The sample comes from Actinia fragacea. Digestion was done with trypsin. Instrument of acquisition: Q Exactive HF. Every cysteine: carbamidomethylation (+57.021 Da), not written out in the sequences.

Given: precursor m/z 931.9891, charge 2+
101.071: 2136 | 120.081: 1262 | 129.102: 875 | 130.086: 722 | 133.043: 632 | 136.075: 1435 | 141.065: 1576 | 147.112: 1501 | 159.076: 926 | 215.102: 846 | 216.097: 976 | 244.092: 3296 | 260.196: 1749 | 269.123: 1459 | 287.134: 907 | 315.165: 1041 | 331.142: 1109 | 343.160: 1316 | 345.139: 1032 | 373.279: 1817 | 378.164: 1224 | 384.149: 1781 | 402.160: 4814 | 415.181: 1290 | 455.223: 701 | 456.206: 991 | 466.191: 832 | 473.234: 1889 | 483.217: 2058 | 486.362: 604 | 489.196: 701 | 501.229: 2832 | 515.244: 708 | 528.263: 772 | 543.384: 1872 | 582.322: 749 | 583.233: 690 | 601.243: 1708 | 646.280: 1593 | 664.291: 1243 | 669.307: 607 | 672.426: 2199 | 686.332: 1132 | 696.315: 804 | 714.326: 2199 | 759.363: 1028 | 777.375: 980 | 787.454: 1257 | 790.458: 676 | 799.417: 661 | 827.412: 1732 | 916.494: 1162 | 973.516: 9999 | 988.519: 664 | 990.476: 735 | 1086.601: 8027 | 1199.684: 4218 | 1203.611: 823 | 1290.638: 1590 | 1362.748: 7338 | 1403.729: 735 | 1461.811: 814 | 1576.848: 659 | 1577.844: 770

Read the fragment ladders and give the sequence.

The precursor, m/z 931.9891 with charge state 2+, has neutral mass 1861.964 Da.

y series | from C-terminus | start H2O + H+ (19.018):
y1 147.112: +128.094 = K
y2 260.196: +113.084 = L/I
y3 373.279: +113.083 = L/I
y4 486.362: +113.083 = L/I
y5 543.384: +57.022 = G
y6 672.426: +129.042 = E
y7 787.454: +115.028 = D
y8 916.494: +129.040 = E
y9 973.516: +57.022 = G
y10 1086.601: +113.085 = L/I
y11 1199.684: +113.083 = L/I
y12 1362.748: +163.064 = Y
y13 1461.811: +99.063 = V
y14 1576.848: +115.037 = D
From the end of the y ladder to the whole peptide (MH+): 286.12 = a gap, left open

Stepping through the b ions from the N-terminus, beginning from a proton (1.007):
b2 159.076: +158.069 = perhaps A + S, or G + T (order unknown)
b3 287.134: +128.058 = Q
b4 402.160: +115.026 = D
b5 501.229: +99.069 = V
b6 664.291: +163.062 = Y
b7 777.375: +113.084 = L/I

Result: {158.069}QDVYLLGEDEGLLLK, incomplete where a mass is shown. L = Leu or Ile.

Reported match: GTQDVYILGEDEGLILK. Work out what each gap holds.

GT accounts for the 158.069 gap (calc. 158.069).
The whole peptide comes to 1861.967 Da, against 1861.964 measured.

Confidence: 0.99
Peak annotations:
ion	m/z
Imm-Q	101.07
y1-H2O	129.10
y1-NH3	130.09
Imm-Y	136.08
b2-H2O	141.07
y1	147.11
b2	159.08
internal DV	215.10
internal QD-CO	216.10
internal QD	244.09
y2	260.20
b3-H2O	269.12
b3	287.13
internal QDV	343.16
internal TQD	345.14
y3	373.28
internal DVY	378.16
b4-H2O	384.15
b4	402.16
internal LGED	415.18
a5	473.23
b5-H2O	483.22
y4	486.36
b5	501.23
y5	543.38
b6-H2O	646.28
b6	664.29
y6	672.43
b7-H2O	759.36
b7	777.38
y7	787.45
y8	916.49
y9	973.52
y10	1086.60
y11	1199.68
y12	1362.75
y13	1461.81
y14	1576.85
y14 isotope	1577.84